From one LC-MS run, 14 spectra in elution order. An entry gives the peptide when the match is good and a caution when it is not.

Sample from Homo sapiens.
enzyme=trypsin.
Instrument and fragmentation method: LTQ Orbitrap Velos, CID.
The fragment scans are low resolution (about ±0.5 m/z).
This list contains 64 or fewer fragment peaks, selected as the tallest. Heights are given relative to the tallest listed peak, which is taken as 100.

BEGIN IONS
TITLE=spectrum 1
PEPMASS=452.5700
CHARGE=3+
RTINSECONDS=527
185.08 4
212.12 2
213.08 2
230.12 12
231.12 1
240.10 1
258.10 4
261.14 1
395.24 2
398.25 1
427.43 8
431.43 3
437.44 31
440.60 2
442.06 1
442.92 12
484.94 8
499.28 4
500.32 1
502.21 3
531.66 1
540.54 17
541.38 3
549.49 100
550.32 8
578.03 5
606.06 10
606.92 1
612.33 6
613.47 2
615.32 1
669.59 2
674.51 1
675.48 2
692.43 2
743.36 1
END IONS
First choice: (cam)-NKSDLKVDSGVH
Confidence: 0.35
Alternatives: anything else, 0.65
Marked peaks:
502.21 b4

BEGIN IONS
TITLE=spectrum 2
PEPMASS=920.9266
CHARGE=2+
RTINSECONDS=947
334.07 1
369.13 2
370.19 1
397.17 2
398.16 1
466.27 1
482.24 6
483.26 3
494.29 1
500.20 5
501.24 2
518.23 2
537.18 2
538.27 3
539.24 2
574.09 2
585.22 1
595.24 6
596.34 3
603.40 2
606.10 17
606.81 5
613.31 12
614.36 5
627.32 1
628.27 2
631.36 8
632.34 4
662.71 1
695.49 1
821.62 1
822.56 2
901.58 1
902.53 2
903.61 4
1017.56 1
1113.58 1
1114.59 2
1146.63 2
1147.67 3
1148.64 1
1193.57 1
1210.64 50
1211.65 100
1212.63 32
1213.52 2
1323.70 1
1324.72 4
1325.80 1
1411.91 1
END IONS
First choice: ISETSLPPDM(ox)YE(me)C(cam)LR
Confidence: 0.35
Alternatives: anything else, 0.65
Marked peaks:
500.20 b5-H2O
501.24 b5-H2O+i
518.23 b5
606.10 y9^2
613.31 b6-H2O
614.36 b6-H2O+i
631.36 b6
1210.64 y9

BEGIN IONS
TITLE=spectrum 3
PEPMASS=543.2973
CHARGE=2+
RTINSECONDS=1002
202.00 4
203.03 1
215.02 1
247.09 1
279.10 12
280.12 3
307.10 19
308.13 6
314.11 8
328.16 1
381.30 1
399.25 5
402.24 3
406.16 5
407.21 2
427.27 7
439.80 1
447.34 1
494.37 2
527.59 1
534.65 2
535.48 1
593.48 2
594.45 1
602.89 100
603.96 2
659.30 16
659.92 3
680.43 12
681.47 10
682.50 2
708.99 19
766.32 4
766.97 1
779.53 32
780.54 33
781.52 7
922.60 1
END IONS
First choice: YE(me)VSVYALK
Confidence: 0.90
Alternatives: nothing close
Modified residues: methylation on E2
Theoretical neutral mass: 1084.5805 Da
Explained intensity: 27%
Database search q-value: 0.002
Protein match: Fibronectin (FN1, P02751)
Order not fixed by the main ion series: Y1-E2, V5-K9
Marked peaks:
279.10 a2
307.10 b2
314.11 y3-NH3
406.16 b3
407.21 b3+i
593.48 y5
680.43 y6
779.53 y7

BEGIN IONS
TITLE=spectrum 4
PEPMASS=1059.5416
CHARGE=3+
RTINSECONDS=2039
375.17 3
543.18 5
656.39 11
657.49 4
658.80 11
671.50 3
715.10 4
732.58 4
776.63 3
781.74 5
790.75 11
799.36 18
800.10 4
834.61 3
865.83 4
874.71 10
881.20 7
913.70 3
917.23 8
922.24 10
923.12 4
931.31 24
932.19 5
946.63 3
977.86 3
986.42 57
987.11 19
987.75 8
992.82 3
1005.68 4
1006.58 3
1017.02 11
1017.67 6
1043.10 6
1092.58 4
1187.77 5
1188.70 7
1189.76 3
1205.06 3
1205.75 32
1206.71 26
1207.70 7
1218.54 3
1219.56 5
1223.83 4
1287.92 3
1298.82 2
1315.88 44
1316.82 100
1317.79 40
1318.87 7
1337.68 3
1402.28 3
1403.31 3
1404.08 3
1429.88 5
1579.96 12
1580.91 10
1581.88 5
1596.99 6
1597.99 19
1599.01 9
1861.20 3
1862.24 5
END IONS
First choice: VNSAYQDKVSLPNYPAIPSDATLEVQ(deam)SLR
Confidence: 0.75
Alternatives: anything else, 0.25
Marked peaks:
375.17 y3
658.80 y12^2
732.58 y6
790.75 b14^2 or y15-H2O^2
799.36 y15^2
874.71 b16^2
881.20 y16^2
922.24 b17-H2O^2
931.31 b17^2
946.63 y8
986.42 y18^2
987.75 b9-H2O
1005.68 b9
1006.58 b9+i
1017.67 y9
1043.10 y19^2
1092.58 b10
1187.77 b11-H2O
1188.70 b11-NH3
1189.76 b11-NH3+i
1205.75 b11
1206.71 b11+i
1219.56 y11
1287.92 b24^2
1298.82 y12-H2O
1316.82 y12
1317.79 y12+i
1403.31 y25^2
1429.88 y13
1579.96 b14
1580.91 b14+i
1597.99 y15
1599.01 y15+i
1861.20 b17

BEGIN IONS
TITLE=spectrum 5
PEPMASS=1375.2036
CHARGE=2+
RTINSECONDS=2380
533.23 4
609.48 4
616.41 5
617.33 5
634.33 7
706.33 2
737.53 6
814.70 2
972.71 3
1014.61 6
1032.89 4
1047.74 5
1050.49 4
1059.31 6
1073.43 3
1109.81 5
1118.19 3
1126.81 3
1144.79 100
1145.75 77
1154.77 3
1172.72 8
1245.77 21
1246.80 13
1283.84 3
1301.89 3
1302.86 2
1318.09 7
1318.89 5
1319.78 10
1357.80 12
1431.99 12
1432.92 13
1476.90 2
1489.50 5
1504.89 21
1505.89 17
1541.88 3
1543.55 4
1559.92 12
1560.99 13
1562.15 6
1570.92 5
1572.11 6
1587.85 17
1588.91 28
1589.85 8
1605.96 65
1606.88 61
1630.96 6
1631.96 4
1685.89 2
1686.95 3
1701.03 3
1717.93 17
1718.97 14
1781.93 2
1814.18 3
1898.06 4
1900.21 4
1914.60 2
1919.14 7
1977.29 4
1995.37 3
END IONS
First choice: (cam)-FTQVTPTSLSAQWTPPNVQLTGYR
Confidence: 0.40
Alternatives: anything else, 0.60
Marked peaks:
609.48 y5
616.41 b5-H2O
617.33 b5-NH3
634.33 b5
737.53 y6
1014.61 b9-H2O
1047.74 y9
1126.81 y10-H2O
1144.79 y10
1145.75 y10+i
1172.72 b11-H2O
1245.77 y11
1246.80 y11+i
1301.89 b12-NH3
1302.86 b12-NH3+i
1431.99 y12
1432.92 y12+i
1476.90 a13
1504.89 b13
1505.89 b13+i
1541.88 y13-H2O
1559.92 y13
1560.99 y13+i
1587.85 b14-H2O
1588.91 b14-NH3
1589.85 b14-NH3+i
1605.96 b14
1606.88 b14+i
1630.96 y14
1631.96 y14+i
1685.89 b15-NH3
1701.03 y15-NH3
1717.93 y15
1718.97 y15+i
1781.93 b16-H2O
1900.21 y17-H2O

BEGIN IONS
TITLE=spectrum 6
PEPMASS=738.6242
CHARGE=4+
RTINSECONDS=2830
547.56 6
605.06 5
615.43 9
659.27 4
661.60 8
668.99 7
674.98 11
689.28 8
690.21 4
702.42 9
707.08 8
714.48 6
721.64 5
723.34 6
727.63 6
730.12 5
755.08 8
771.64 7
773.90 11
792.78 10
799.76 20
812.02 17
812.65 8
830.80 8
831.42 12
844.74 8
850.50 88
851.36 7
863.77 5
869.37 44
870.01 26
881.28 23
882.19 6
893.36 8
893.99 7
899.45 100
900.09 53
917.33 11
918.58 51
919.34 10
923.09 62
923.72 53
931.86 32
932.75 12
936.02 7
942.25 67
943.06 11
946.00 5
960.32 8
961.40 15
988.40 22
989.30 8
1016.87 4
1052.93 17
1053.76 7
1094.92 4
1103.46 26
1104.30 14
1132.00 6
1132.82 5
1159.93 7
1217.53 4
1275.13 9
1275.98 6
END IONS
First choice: (cam)-AGAFDDLTELTYLYLDHNKVTELPR
Confidence: 0.25
Alternatives: AGAFD(cam)DLTELTYLYLDHNKVTELPR, 0.10; AGAFDD(cam)LTELTYLYLDHNKVTELPR, 0.10; anything else, 0.55
Marked peaks, taking the likeliest candidate:
615.43 y5
702.42 y17^3
714.48 y6
799.76 y13^2
812.02 y20^3
881.28 y14^2
899.45 y22^3
923.09 y23^3
931.86 y15^2
942.25 y24^3
988.40 y16^2
1052.93 y17^2
1103.46 y18^2
1275.13 y21^2 or b22-H2O^2

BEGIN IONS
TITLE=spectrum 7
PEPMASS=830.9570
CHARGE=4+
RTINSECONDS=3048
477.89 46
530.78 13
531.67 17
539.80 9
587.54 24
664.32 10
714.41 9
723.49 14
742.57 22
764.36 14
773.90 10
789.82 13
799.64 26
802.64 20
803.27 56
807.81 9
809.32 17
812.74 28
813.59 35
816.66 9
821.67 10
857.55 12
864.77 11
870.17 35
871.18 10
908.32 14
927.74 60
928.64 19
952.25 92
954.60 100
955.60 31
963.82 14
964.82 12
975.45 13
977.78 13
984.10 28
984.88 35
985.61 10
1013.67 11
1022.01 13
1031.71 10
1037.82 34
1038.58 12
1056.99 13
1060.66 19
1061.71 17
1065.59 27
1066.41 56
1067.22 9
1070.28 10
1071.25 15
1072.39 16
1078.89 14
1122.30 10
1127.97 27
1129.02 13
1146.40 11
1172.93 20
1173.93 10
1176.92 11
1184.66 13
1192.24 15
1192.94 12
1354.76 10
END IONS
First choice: LPSGLPVSLLTLYLDNNKISN(deam)IPDEYFKR
Confidence: 0.40
Alternatives: LPSGLPVSLLTLYLDNN(deam)KISNIPDEYFKR, 0.30; LPSGLPVSLLTLYLDN(deam)NKISNIPDEYFKR, 0.25
Protein match: Lumican (LUM, P51884)
Marked peaks, taking the likeliest candidate:
477.89 y7^2
664.32 b7
742.57 y5 or y18-H2O^3
857.55 y6
870.17 y14^2
927.74 y15^2
952.25 y24^3
954.60 y7
955.60 y7+i
977.78 b10
984.10 y16^2
1037.82 y27^3
1060.66 b11-H2O
1065.59 y17^2
1070.28 b20^2 or y28^3
1122.30 y18^2
1127.97 b21^2
1172.93 y19^2
1354.76 b13 or b25^2

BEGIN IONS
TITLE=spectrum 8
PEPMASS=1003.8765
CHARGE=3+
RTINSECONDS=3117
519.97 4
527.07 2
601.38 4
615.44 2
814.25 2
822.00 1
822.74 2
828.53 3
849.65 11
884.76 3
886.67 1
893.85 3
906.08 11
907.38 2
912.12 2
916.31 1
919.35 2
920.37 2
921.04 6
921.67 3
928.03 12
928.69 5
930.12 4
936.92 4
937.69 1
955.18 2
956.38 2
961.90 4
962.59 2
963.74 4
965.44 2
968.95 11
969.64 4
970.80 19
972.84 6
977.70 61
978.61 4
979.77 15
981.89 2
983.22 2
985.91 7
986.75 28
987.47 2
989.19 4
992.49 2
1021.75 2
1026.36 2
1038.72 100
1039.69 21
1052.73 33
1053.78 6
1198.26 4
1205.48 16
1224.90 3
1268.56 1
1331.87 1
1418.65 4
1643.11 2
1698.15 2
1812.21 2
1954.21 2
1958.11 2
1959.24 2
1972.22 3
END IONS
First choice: LNNLTFLYLDHNALE(me)SVPLNLPESLR
Confidence: 0.35
Alternatives: anything else, 0.65
Marked peaks:
519.97 y9^2
601.38 y5
828.53 y7
928.03 b16-H2O^2
977.70 b17-H2O^2
979.77 b8
986.75 b17^2
1026.36 b18-H2O^2
1038.72 y9
1039.69 y9+i
1205.48 b21^2
1224.90 y11
1418.65 b25^2
1972.22 b17

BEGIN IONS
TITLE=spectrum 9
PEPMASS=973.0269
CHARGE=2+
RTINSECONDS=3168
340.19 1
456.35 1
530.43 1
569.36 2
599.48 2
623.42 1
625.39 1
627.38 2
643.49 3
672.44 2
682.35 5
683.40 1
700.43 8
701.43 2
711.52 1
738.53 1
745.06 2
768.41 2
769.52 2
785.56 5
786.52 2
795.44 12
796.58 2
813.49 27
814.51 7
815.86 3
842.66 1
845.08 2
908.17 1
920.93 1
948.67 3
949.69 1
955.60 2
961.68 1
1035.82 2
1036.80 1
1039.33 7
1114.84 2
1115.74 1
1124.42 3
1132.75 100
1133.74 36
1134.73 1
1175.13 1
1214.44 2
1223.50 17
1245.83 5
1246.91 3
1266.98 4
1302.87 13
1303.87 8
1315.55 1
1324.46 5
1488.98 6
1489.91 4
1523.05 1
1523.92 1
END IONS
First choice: ITE(me)VWGIPSPIDTVFTR
Confidence: 0.85
Alternatives: anything else, 0.15
Modified residues: methylation on E3
Theoretical neutral mass: 1944.0357 Da
Explained intensity: 76%
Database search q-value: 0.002
Protein match: Proteoglycan 4 (PRG4, Q92954)
Order not fixed by the main ion series: I1-V4, P10-I11, D12-R17
Marked peaks:
643.49 b5
682.35 b6-H2O
683.40 b6-H2O+i
700.43 b6
701.43 b6+i
738.53 y6
745.06 y13^2
785.56 a7
795.44 b7-H2O
813.49 b7
814.51 b7+i
948.67 y8
949.69 y8+i
1035.82 y9
1036.80 y9+i
1114.84 y10-H2O
1132.75 y10
1133.74 y10+i
1245.83 y11
1246.91 y11+i
1302.87 y12
1303.87 y12+i
1488.98 y13
1489.91 y13+i

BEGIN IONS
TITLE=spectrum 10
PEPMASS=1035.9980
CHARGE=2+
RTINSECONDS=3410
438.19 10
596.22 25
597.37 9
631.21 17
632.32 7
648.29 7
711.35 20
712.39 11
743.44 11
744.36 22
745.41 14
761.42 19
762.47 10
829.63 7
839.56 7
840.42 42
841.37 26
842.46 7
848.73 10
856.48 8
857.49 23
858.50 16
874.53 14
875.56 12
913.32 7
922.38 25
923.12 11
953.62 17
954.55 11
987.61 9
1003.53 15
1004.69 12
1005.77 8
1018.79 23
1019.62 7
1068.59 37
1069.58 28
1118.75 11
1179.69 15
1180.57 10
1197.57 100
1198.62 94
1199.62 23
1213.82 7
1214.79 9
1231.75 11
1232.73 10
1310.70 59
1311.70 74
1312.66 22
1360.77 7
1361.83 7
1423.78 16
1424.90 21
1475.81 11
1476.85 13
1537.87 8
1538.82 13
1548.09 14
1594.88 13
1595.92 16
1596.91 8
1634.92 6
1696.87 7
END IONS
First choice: unassigned

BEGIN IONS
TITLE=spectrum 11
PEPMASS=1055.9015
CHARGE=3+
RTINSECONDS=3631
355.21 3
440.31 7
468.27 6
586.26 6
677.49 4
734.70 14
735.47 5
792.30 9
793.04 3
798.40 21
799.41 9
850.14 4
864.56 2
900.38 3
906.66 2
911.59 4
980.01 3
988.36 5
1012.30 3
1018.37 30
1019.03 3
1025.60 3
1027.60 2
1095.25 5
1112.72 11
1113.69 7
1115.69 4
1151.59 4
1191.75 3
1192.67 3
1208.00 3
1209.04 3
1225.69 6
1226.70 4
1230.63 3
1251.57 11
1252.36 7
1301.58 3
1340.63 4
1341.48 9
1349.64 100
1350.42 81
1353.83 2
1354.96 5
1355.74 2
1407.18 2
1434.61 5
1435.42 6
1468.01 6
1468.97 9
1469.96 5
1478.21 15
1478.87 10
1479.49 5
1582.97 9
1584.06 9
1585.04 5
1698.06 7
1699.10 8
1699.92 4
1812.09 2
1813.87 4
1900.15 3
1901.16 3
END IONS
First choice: LPSGLPVSLLTLYLDN(deam)N(deam)KISNIPDEYFK
Confidence: 0.90
Alternatives: nothing close
Modified residues: deamidation on N16 and deamidation on N17
Theoretical neutral mass: 3164.6533 Da
Explained intensity: 61%
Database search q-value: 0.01
Protein match: Lumican (LUM, P51884)
Order not fixed by the main ion series: S3-G4, S8-L9, T11-L12, P23-D24, E25-K28
Marked peaks:
355.21 b4
468.27 b5
586.26 y4
677.49 y11^2
734.70 b14^2
792.30 b15^2
798.40 y6
799.41 y6+i
864.56 b9
906.66 y15^2
911.59 y7
988.36 y16^2
1018.37 y27^3
1025.60 y8
1027.60 b19^2
1095.25 y18^2
1112.72 y9
1113.69 y9+i
1191.75 b12
1192.67 b12+i
1225.69 y10
1226.70 y10+i
1251.57 y21^2
1301.58 y22^2
1349.64 y23^2
1353.83 y11
1354.96 b13
1468.01 b14
1468.97 y12
1469.96 y12+i
1478.21 y26^2
1582.97 b15
1698.06 b16
1812.09 y15

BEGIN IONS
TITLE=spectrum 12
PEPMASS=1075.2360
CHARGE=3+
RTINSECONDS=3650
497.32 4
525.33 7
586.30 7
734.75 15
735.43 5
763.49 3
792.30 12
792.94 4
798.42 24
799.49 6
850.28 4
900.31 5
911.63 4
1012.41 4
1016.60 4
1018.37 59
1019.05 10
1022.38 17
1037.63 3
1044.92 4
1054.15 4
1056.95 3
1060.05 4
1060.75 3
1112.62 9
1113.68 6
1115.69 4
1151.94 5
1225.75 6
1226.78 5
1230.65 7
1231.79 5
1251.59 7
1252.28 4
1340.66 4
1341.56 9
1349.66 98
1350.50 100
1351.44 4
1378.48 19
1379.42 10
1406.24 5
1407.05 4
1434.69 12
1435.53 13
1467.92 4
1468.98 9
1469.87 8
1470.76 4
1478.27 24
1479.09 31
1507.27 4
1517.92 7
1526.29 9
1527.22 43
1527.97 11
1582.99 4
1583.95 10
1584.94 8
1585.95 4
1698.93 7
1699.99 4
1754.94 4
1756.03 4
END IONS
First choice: IPAPVSSVC(cam)SQTNGALGPTPTPAPPAPEPAALR picked at isotope +2
Confidence: 0.30
Alternatives: anything else, 0.70
Marked peaks:
792.30 y16^2 or b16^2
911.63 b9
1018.37 y10 or b21^2
1112.62 y23^2
1341.56 b13

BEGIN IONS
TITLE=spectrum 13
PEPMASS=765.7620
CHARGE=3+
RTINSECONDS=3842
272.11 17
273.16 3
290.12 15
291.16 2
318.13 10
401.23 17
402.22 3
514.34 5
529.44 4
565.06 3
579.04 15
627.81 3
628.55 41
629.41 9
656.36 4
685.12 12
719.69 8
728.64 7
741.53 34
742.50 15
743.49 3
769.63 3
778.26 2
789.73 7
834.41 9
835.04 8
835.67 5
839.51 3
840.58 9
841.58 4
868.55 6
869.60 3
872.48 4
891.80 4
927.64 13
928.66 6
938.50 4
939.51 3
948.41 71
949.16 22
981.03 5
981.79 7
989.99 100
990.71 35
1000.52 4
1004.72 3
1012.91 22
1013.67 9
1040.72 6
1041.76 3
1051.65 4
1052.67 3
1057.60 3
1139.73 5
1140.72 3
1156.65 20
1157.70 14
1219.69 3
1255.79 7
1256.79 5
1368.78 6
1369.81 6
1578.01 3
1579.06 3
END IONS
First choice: (cam)-FLPSEQIQGVVISVINLEPR
Confidence: 0.70
Alternatives: anything else, 0.30
Marked peaks:
272.11 y2
290.12 a2
318.13 b2
401.23 y3
402.22 y3+i
514.34 y4
579.04 b10^2
628.55 b11^2 or y5
685.12 b12^2
728.64 b13^2
741.53 y6
742.50 y6+i
834.41 b15^2
840.58 y7
841.58 y7+i
872.48 b7
891.80 b16^2
927.64 y8
928.66 y8+i
948.41 b17^2
989.99 y18^2
1000.52 b8
1012.91 b18^2
1040.72 y9
1041.76 y9+i
1057.60 b9
1139.73 y10
1140.72 y10+i
1156.65 b10
1157.70 b10+i
1255.79 b11
1256.79 b11+i
1368.78 b12
1369.81 b12+i

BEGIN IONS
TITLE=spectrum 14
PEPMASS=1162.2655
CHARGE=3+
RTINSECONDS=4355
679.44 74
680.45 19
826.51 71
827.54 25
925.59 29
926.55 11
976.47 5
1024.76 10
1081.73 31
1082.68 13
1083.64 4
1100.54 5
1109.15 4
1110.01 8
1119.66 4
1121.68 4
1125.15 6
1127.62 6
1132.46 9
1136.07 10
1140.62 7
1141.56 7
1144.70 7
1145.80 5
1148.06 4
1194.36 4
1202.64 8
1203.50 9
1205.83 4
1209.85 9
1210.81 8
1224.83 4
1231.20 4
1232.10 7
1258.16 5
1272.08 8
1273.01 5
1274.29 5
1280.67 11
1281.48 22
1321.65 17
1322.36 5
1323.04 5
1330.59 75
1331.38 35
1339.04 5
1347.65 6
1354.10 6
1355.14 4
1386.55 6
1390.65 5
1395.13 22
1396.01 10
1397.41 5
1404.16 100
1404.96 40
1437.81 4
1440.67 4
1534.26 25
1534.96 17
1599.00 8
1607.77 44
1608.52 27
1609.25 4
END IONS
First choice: no confident match